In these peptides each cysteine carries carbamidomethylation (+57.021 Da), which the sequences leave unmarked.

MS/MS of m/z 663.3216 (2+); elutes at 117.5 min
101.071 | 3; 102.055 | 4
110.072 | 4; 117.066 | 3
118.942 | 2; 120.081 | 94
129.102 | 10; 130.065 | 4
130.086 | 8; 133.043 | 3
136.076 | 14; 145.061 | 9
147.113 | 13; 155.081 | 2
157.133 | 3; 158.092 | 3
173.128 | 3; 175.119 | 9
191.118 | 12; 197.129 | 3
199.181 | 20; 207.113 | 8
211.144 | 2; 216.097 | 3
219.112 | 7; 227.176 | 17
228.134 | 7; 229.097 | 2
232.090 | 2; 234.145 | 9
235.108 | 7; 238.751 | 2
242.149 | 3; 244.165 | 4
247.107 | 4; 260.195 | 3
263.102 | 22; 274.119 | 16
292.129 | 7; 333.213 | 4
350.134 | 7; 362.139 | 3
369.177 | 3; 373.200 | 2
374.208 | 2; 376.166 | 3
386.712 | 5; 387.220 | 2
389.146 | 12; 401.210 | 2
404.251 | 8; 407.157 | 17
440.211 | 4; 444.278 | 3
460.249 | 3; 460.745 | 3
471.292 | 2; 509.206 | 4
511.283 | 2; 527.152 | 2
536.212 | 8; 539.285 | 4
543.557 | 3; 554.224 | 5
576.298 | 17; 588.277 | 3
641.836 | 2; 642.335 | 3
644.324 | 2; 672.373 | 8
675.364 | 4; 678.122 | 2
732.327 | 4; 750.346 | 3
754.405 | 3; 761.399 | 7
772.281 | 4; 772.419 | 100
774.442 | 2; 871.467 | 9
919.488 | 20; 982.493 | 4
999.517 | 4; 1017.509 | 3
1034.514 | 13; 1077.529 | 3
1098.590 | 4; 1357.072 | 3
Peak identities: 117.066 (a2); 120.081 (Imm-F); 129.102 (y1-H2O); 130.086 (y1-NH3); 145.061 (b2); 147.113 (y1); 197.129 (internal-PV); 207.113 (internal-SF-CO); 234.145 (y2); 235.108 (internal-SF); 263.102 (internal-FD); 274.119 (b3-H2O); 292.129 (b3); 333.213 (y3); 350.134 (internal-SFD); 369.177 (internal-PVGD); 386.712 (y8^2); 387.220 (y4-NH3); 389.146 (b4-H2O); 404.251 (y4); 407.157 (b4); 440.211 (internal-PVGDA); 460.249 (y9^2); 536.212 (b5-H2O); 539.285 (internal-PVGDAV); 554.224 (b5); 576.298 (y6); 675.364 (y7); 732.327 (b7-H2O); 750.346 (b7); 754.405 (y8-H2O); 772.419 (y8); 919.488 (y9); 1034.514 (y10)
Leading candidate: GSFDFPVGDAVSK (prob. 99%)
PTMs: none
Elemental formula: C60H88N14O20
Calculated monoisotopic mass: 1324.6299 Da
Error: -1.0 ppm
Intensity explained: 66%
Backbone bonds with an ion: 10 of 12
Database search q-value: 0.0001

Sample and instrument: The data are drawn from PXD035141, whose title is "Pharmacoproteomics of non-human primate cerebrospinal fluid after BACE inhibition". Origin (species): Macaca mulatta. The sample: material: cerebrospinal fluid. The digest was prepared with trypsin. Acquisition details: instrument Q Exactive, fragmentation HCD.